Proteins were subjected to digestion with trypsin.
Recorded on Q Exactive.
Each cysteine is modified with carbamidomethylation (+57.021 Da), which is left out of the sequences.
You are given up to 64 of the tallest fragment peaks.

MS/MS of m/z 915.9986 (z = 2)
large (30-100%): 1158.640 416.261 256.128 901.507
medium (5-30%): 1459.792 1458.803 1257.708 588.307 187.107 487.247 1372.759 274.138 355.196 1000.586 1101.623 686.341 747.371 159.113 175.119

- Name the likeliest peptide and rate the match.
    SVSVSNVGTVLTVGDGIAR - 99%

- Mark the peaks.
  a_2+ = 159.113 | y_1+ = 175.119 | b_2+ = 187.107 | b_3-H2O+ = 256.128 | b_3+ = 274.138 | b_4-H2O+ = 355.196 | y_4+ = 416.261 | y_6+ = 588.307 | y_9+ = 901.507 | y_10+ = 1000.586 | y_11+ = 1101.623 | y_12+ = 1158.640 | y_13+ = 1257.708 | y_15+ = 1458.803